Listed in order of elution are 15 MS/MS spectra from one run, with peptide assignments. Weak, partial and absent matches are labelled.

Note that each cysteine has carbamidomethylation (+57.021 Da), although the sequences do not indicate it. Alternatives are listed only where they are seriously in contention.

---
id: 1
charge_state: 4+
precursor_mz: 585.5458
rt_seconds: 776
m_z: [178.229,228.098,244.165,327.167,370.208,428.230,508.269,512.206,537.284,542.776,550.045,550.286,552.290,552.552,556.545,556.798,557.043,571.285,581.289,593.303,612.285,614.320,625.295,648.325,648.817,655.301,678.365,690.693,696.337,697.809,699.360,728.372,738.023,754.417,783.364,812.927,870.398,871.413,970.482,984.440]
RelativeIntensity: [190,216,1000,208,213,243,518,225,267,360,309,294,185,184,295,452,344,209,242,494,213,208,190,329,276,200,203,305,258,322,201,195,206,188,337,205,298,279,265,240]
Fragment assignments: 244.165 = y2 | 512.206 = y4 | 625.295 = y5 | 696.337 = y6 | 783.364 = y7 | 870.398 = y8 | 984.440 = y9 | 614.320 = b12^2 | 678.365 = b13^2 | 581.289 = p-17^4 | 327.167 = internal PQT
Proposed sequence: KADGVKPQTNSTKNSSAITS[Phospho]PK [likely]; or KADGVKPQTNSTKNSSAIT[Phospho]SPK [unlikely]
Too few site-determining ions to place the modification firmly.
Species: Mus musculus

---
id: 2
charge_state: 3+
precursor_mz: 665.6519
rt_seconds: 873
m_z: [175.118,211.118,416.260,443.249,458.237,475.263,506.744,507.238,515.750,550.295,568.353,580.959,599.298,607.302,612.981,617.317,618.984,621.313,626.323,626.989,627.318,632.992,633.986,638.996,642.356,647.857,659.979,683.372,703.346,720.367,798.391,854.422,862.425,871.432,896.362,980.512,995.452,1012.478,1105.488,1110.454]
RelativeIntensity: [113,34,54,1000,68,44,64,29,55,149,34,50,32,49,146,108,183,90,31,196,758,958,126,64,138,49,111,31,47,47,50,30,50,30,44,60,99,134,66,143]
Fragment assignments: 175.118 = y1 | 416.260 = y3 | 642.356 = y5 | 443.249 = y7^2 | 550.295 = y9^2 | 458.237 = b4 | 896.362 = b7 | 1110.454 = b9 | 599.298 = y10-17^2 | 720.367 = y12-98^2 | 211.118 = b2-17 | 798.391 = b7-98 | 1012.478 = b9-98 | 506.744 = b9-98^2 | 632.992 = p-98^3 | 659.979 = p-17^3
Proposed sequence: ARTES[Phospho]RDVDSRPEIQR [probable]
Modifications: phosphorylation on S5
Monoisotopic mass: 1993.9331 Da
Precursor error: +0.4 ppm
Species: Mus musculus

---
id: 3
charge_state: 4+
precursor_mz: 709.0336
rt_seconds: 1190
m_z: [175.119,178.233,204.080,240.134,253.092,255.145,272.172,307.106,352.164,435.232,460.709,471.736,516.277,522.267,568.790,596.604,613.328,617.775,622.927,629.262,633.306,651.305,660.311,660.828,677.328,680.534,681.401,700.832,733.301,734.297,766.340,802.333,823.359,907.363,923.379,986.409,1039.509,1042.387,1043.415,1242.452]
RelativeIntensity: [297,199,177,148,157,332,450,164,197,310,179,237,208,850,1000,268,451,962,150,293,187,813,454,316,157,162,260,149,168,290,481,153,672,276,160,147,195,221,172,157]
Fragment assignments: 175.119 = y1 | 272.172 = y2 | 435.232 = y3 | 522.267 = y4 | 651.305 = y5 | 766.340 = y6 | 823.359 = y7 | 460.709 = y8^2 | 352.164 = b3 | 255.145 = y2-17 | 633.306 = y5-18 | 677.328 = b6-17
Proposed sequence: VDHKDVGTEPRS[Phospho]DDDS[Phospho]PGDESYPR [possible]; or VDHKDVGT[Phospho]EPRSDDDS[Phospho]PGDESYPR [unlikely]; or VDHKDVGT[Phospho]EPRS[Phospho]DDDSPGDESYPR [unlikely]
Too few site-determining ions to place the modification firmly.
Species: Mus musculus

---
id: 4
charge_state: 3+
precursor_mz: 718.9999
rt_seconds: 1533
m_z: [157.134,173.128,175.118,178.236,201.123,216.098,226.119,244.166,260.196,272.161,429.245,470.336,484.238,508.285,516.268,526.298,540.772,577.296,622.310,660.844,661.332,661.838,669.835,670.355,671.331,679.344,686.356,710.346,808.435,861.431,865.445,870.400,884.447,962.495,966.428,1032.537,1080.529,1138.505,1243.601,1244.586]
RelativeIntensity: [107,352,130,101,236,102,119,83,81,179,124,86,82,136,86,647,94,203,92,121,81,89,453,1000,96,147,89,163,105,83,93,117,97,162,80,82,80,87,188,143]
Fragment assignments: 429.245 = y4 | 526.298 = y5 | 808.435 = y8 | 865.445 = y9 | 962.495 = y10 | 201.123 = b2 | 272.161 = b3 | 686.356 = b8 | 516.268 = y11-98^2 | 1243.601 = y13-98 | 622.310 = y13-98^2 | 173.128 = a2 | 244.166 = a3 | 216.098 = internal ASG
Proposed sequence: SLAASGAQQPDS[Phospho]PGGPQPPGQK [probable]
Modifications: phosphorylation on S12
Monoisotopic mass: 2153.9743 Da
Precursor error: +1.7 ppm
Species: Mus musculus

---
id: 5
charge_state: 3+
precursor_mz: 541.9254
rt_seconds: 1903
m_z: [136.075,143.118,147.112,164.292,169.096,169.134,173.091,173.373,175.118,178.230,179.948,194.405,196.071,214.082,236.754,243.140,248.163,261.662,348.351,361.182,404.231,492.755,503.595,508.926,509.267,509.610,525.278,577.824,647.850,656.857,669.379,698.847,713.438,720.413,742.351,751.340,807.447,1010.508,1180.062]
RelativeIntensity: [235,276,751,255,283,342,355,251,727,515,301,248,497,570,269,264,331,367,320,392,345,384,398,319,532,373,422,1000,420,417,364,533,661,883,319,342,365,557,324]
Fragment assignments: 175.118 = y1 | 720.413 = y6 | 807.447 = y7 | 404.231 = y7^2 | 577.824 = y10^2 | 656.857 = y12^2 | 647.850 = y12-18^2 | 214.082 = b3-98 | 509.267 = p-98^3
Proposed sequence: S[Phospho]SGGTPLHSPLHTPR [possible]; or SS[Phospho]GGTPLHSPLHTPR [unlikely]; or SSGGT[Phospho]PLHSPLHTPR [unlikely]
Too few site-determining ions to place the modification firmly.
Species: Mus musculus

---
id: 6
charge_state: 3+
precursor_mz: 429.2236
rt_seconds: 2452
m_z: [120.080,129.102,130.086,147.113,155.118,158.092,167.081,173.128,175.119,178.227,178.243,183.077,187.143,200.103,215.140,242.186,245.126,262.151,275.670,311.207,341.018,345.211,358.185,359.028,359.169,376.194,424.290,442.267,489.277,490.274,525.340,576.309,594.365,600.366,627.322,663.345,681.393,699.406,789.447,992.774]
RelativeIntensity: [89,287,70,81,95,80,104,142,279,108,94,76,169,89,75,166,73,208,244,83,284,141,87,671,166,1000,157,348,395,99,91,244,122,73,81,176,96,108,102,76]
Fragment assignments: 175.119 = y1 | 262.151 = y2 | 376.194 = y3 | 489.277 = y4 | 576.309 = y5 | 663.345 = y6 | 242.186 = b2 | 158.092 = y1-17 | 245.126 = y2-17 | 358.185 = y3-18 | 359.169 = y3-17 | 311.207 = b3-98 | 424.290 = b4-98 | 525.340 = b5-98 | 699.406 = b7-98 | 187.143 = internal LT-28 | 215.140 = internal LT
Proposed sequence: KLS[Phospho]LTSSLNSR [likely]; or KLSLT[Phospho]SSLNSR [unlikely]
Too few site-determining ions to place the modification firmly.
Species: Mus musculus

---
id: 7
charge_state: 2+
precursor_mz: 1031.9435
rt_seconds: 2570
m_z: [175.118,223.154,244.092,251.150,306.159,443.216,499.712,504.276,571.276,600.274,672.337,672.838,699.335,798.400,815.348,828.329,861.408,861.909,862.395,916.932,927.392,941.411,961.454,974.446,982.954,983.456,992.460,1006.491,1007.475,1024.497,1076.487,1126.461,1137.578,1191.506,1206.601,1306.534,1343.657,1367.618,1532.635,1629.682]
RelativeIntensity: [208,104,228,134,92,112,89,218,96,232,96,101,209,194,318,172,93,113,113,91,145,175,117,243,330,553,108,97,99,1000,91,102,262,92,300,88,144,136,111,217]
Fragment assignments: 175.118 = y1 | 306.159 = y2 | 443.216 = y3 | 571.276 = y4 | 699.335 = y5 | 798.400 = y6 | 1024.497 = y8 | 1137.578 = y9 | 244.092 = b2 | 1006.491 = y8-18 | 1007.475 = y8-17 | 1206.601 = y10-98 | 1343.657 = y11-98 | 672.337 = y11-98^2 | 861.408 = y15-98^2 | 828.329 = b8-98 | 941.411 = b9-98 | 982.954 = p-98^2 | 672.838 = y11-98^2 M+1 | 861.909 = y15-98^2 M+1 | 983.456 = p-98^2 M+1
Proposed sequence: DQFGSSHS[Phospho]LPEVQQHMR [confident]
Modifications: phosphorylation on S8
Monoisotopic mass: 2061.8728 Da
Precursor error: -0.2 ppm
Species: Mus musculus

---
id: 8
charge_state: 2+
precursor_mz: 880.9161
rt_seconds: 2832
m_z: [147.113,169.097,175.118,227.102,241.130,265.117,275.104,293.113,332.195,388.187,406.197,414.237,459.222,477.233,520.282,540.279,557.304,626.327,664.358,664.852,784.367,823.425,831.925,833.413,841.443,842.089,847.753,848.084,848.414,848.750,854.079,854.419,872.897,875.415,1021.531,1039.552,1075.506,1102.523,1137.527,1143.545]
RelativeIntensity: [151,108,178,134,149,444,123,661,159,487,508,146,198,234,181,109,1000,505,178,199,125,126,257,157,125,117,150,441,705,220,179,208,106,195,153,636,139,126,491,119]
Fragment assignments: 147.113 = y1 | 332.195 = y3 | 557.304 = y6 | 1137.527 = y11 | 293.113 = b2 | 406.197 = b3 | 477.233 = b4 | 540.279 = y6-17 | 626.327 = y7-98 | 1039.552 = y11-98 | 520.282 = y11-98^2 | 275.104 = b2-18 | 388.187 = b3-18 | 459.222 = b4-18 | 265.117 = a2 | 831.925 = p-98^2 | 414.237 = internal PTSK
Proposed sequence: EYLAFPTSKS[Phospho]PGAGQK [probable]
Modifications: phosphorylation on S10
Monoisotopic mass: 1759.8182 Da
Precursor error: -0.3 ppm
Species: Mus musculus

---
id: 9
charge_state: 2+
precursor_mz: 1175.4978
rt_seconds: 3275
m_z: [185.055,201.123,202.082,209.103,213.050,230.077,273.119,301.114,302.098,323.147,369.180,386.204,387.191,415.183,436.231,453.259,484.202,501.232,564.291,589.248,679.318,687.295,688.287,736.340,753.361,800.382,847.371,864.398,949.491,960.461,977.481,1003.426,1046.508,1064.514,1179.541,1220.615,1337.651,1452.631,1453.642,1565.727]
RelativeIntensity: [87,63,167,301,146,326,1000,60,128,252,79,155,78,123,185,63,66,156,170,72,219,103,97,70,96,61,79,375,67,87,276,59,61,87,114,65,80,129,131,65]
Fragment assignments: 209.103 = b2 | 323.147 = b3 | 436.231 = b4 | 564.291 = b5 | 679.318 = b6 | 736.340 = b7 | 864.398 = b8 | 977.481 = b9 | 1064.514 = b10 | 1179.541 = b11 | 1452.631 = b14 | 1565.727 = b15 | 202.082 = y2-98 | 273.119 = y3-98 | 386.204 = y4-98 | 501.232 = y5-98 | 687.295 = y7-98 | 800.382 = y8-98 | 847.371 = b8-17 | 960.461 = b9-17 | 1046.508 = b10-18 | 949.491 = a9 | 201.123 = internal LS | 301.114 = internal QDG | 302.098 = internal GED | 387.191 = internal TGDL | 415.183 = internal DLGE | 1453.642 = b14 M+1
Proposed sequence: AHNLQDGQLSDTGDLGEDIAS[Phospho]N [confident]
Modifications: phosphorylation on S21
Monoisotopic mass: 2348.9758 Da
Precursor error: +2.2 ppm
Species: Mus musculus

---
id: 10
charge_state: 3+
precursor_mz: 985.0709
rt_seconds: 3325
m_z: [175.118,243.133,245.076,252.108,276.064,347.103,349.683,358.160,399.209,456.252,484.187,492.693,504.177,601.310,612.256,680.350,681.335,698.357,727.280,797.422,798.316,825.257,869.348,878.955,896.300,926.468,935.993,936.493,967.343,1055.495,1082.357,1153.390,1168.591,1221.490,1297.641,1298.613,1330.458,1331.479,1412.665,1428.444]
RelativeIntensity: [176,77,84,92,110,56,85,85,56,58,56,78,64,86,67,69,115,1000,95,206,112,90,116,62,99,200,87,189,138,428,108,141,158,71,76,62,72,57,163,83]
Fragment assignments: 175.118 = y1 | 399.209 = y3 | 601.310 = y5 | 698.357 = y6 | 349.683 = y6^2 | 797.422 = y7 | 926.468 = y8 | 1055.495 = y9 | 1168.591 = y10 | 1297.641 = y11 | 1412.665 = y12 | 252.108 = b2 | 825.257 = b6 | 896.300 = b7 | 967.343 = b8 | 1082.357 = b9 | 1153.390 = b10 | 1428.444 = b12 | 680.350 = y6-18 | 681.335 = y6-17 | 484.187 = b4-98 | 612.256 = b5-98 | 347.103 = b5-17^2 | 727.280 = b6-98 | 798.316 = b7-98 | 869.348 = b8-98 | 492.693 = b9-98^2 | 1330.458 = b12-98 | 243.133 = internal EI | 245.076 = internal DE | 276.064 = internal CD | 358.160 = internal IDE | 504.177 = internal CDID
Proposed sequence: HNYS[Phospho]QDAADACDIDEIEEVPTTSHR [confident]
Modifications: phosphorylation on S4
Monoisotopic mass: 2952.1869 Da
Precursor error: +1.3 ppm
Species: Mus musculus

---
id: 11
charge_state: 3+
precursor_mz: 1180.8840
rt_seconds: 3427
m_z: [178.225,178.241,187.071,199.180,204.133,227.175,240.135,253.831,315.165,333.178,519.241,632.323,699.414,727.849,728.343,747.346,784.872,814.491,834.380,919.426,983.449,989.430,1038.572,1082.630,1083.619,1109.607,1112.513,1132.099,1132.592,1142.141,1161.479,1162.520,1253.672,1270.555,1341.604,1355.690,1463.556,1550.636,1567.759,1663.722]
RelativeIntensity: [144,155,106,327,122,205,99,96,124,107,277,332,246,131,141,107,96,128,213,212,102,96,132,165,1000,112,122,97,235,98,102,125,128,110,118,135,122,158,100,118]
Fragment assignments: 204.133 = y2 | 333.178 = y3 | 519.241 = y5 | 632.323 = y6 | 747.346 = y7 | 834.380 = y8 | 227.175 = b2 | 699.414 = b7 | 1038.572 = b10 | 1109.607 = b11 | 1253.672 = b13 | 1567.759 = b16 | 315.165 = y3-18 | 1161.479 = y11-98 | 1550.636 = y15-98 | 1663.722 = y16-98 | 1132.592 = b23-18^2 | 199.180 = a2 | 187.071 = internal EG
Proposed sequence: LIAASSRPNQAGSEGQLVLSSSQS[Phospho]EESDLGEEGK [possible]; or LIAASSRPNQAGSEGQLVLSSS[Phospho]QSEESDLGEEGK [unlikely]; or LIAASSRPNQAGSEGQLVLSS[Phospho]SQSEESDLGEEGK [unlikely]; or LIAASSRPNQAGSEGQLVLS[Phospho]SSQSEESDLGEEGK [unlikely]
Too few site-determining ions to place the modification firmly.
Species: Mus musculus

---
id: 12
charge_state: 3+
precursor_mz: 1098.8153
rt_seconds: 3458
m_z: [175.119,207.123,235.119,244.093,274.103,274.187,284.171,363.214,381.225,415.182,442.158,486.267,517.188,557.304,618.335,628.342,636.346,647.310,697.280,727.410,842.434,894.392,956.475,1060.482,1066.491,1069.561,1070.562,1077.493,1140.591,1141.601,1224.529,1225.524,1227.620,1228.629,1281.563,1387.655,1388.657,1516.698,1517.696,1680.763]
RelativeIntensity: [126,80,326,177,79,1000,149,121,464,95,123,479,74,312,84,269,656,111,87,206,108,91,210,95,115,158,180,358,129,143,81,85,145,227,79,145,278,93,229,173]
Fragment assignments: 284.171 = y2 | 381.225 = y3 | 636.346 = y6 | 1077.493 = y10 | 415.182 = b4 | 894.392 = b8 | 363.214 = y3-18 | 618.335 = y6-18 | 647.310 = b6-18 | 1224.529 = b11-18 | 442.158 = internal PNDD | 1225.524 = b11-18 M+1
Proposed sequence: TPSELHNDNFSLSTIAEGS[Phospho]HPNDDPSAPHK [unlikely]; or TPSELHNDNFS[Phospho]LSTIAEGSHPNDDPSAPHK [unlikely]; or TPSELHNDNFSLS[Phospho]TIAEGSHPNDDPSAPHK [unlikely]; or TPSELHNDNFSLST[Phospho]IAEGSHPNDDPSAPHK [unlikely]
Too few site-determining ions to place the modification firmly.
Likely also present: DQSGEYECSALNDVAAPDVR, 2+, precursor 1098.48. Ions: 175.119 = y1 | 244.093 = b2 | 274.187 = y2 | 486.267 = y4 | 517.188 = b5 | 557.304 = y5 | 628.342 = y6 | 727.410 = y7 | 842.434 = y8 | 956.475 = y9 | 1069.561 = y10 | 1387.655 = y13 | 1516.698 = y14

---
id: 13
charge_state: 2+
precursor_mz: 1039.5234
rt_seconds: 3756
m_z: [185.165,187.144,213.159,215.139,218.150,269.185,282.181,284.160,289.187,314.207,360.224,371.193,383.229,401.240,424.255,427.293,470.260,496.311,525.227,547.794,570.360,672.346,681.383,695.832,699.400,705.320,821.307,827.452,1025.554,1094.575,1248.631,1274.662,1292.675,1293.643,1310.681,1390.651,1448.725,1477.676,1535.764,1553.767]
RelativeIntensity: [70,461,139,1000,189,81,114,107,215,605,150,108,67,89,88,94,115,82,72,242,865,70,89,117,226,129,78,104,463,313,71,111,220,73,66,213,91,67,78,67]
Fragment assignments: 218.150 = y2 | 289.187 = y3 | 360.224 = y4 | 570.360 = y6 | 699.400 = y7 | 827.452 = y8 | 1025.554 = y10 | 1390.651 = y13 | 695.832 = y13^2 | 1477.676 = y14 | 215.139 = b2 | 314.207 = b3 | 427.293 = b4 | 681.383 = y7-18 | 1094.575 = y11-98 | 547.794 = y11-98^2 | 1292.675 = y13-98 | 1553.767 = y16-98 | 496.311 = b5-18 | 187.144 = a2 | 185.165 = internal LV-28 | 213.159 = internal LV | 282.181 = internal PLA | 424.255 = internal PLAAA
Proposed sequence: TLVLSSSPTS[Phospho]PTQEPLAAAK [confident]
Modifications: phosphorylation on S10
Monoisotopic mass: 2077.0344 Da
Precursor error: -1.0 ppm
Species: Mus musculus

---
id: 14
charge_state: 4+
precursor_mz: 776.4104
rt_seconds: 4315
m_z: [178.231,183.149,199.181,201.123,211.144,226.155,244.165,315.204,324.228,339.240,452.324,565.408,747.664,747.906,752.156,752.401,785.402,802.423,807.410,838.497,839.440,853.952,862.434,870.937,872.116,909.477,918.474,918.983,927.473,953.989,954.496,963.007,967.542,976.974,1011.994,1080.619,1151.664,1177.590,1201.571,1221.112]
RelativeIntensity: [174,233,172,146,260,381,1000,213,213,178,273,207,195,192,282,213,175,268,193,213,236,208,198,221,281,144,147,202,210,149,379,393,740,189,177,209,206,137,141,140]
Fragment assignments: 244.165 = y2 | 315.204 = y3 | 1011.994 = y18^2 | 226.155 = b2 | 339.240 = b3 | 452.324 = b4 | 565.408 = b5 | 838.497 = b8 | 967.542 = b9 | 1080.619 = b10 | 1151.664 = b11 | 870.937 = y16-98^2 | 927.473 = y17-98^2 | 963.007 = y18-98^2 | 183.149 = internal PL-28 | 201.123 = internal LS | 211.144 = internal PL | 324.228 = internal PLL
Proposed sequence: KPLLLSADELALETRPAEKEDTS[Phospho]SLAPK [unlikely]; or KPLLLSADELALETRPAEKEDTSS[Phospho]LAPK [unlikely]; or KPLLLSADELALETRPAEKEDT[Phospho]SSLAPK [unlikely]; or KPLLLSADELALET[Phospho]RPAEKEDTSSLAPK [unlikely]
Too few site-determining ions to place the modification firmly.
Species: Mus musculus

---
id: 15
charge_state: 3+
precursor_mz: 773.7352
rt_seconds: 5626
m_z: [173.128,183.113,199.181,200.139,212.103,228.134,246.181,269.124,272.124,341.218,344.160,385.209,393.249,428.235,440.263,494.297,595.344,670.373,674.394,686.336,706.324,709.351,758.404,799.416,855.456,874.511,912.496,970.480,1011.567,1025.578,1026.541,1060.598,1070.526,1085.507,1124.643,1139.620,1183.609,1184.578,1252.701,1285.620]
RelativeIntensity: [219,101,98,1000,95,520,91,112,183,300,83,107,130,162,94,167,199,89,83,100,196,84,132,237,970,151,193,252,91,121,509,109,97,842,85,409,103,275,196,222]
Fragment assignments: 674.394 = y5 | 874.511 = y7 | 1060.598 = y9 | 706.324 = b6 | 440.263 = b4-98
Proposed sequence: RTS[Phospho]LPAPGPNTSSVSLWSILR [possible]; or RT[Phospho]SLPAPGPNTSSVSLWSILR [unlikely]
Too few site-determining ions to place the modification firmly.
Likely also present: NIILEEGKEILVGDVGQTVDDPYTTFVK, 4+, precursor 773.91. Ions: 228.134 = b2 | 246.181 = y2 | 341.218 = b3 | 393.249 = y3 | 494.297 = y4 | 595.344 = y5 | 758.404 = y6 | 855.456 = y7 | 1026.541 = b9 | 1184.578 = y10

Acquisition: The sample analysed here came from Mus musculus. Mice were injected in the cortex or striatum with mouse alpha-synuclein preformed fibrils (PFFs) or monomeric alpha-synuclein as control to model early synucleinopathy. Phosphoproteomics of sensorimotor cortex homogenates 3 months post-injection compares PFF- versus monomer-injected animals for each injection site. Conditions of this sample: strain: C57; material: sensorimotor cortex homogenate; treatment: alpha-synuclein preformed fibrils; time: 3 months post-injection; extract: phosphopeptide enrichment (PolyMAC). Digestion enzyme: trypsin. Precursors were fragmented using HCD; instrument: Orbitrap Fusion Lumos.